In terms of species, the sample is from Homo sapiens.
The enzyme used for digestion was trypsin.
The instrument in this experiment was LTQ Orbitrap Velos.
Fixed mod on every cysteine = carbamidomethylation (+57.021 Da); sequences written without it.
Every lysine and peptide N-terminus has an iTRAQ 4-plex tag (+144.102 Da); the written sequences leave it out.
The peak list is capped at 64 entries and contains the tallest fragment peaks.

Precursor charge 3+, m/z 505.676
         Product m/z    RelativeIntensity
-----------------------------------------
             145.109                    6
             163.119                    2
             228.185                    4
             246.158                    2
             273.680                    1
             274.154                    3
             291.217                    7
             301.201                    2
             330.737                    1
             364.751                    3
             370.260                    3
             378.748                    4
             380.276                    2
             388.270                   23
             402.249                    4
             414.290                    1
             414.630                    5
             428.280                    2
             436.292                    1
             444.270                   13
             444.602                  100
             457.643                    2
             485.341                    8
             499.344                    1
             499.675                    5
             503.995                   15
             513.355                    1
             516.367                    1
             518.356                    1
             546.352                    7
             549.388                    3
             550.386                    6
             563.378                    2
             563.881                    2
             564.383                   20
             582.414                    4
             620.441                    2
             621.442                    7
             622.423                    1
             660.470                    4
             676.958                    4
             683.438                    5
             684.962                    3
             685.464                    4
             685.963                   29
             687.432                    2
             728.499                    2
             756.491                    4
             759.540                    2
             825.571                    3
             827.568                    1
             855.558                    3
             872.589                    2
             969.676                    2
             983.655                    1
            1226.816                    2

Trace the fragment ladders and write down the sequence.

Precursor m/z 505.676 at 3+ works out to 1514.006 Da neutral mass.

The y ladder begins at 19.018 (water plus a proton) and is read from the C-terminus:
y1 291.217: +272.199 = K(+144.10)
y2 388.270: +97.053 = P
y3 660.470: +272.200 = K(+144.10)
y4 759.540: +99.070 = V
y6 969.676: +210.136 = maybe L/I + P; order not shown
Taking the last y ion from MH+ leaves 545.34 = maybe E + K(+144.10), after taking off the terminal +144.10; order not shown

Reading from the N-terminal end, the b series starts at a proton (1.007):
b1 274.154: +273.147 = E with the terminal +144.10
b2 546.352: +272.198 = K(+144.10)
b4 756.491: +210.139 = maybe L/I + P; order not shown
b5 855.558: +99.067 = V
Final b -> MH+ less water: 641.44 = a gap that this step does not resolve

Partial sequence: EK[210.139]VKPK.

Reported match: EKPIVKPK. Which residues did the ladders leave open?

PI accounts for the 210.139 gap (calc. 210.137).
Its calculated mass is 1514.004 Da, and the precursor gives 1514.006.

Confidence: confident
Assignments: whole tag at 145.11 | a1 at 246.16 | b2(2+) at 273.68 | b1 at 274.15 | y1 at 291.22 | y3(2+) at 330.74 | y2-H2O at 370.26 | b4(2+) at 378.75 | y4(2+) at 380.28 | y2 at 388.27 | y7(3+) at 414.63 | b5(2+) at 428.28 | y6(2+) at 485.34 | precursor-H2O(3+) at 499.68 | a2 at 518.36 | b2 at 546.35 | b6(2+) at 564.38 | int. KPIV at 582.41 | y7(2+) at 621.44 | y3 at 660.47 | a4 at 728.50 | b4 at 756.49 | y4 at 759.54 | a5 at 827.57 | b5 at 855.56 | y6 at 969.68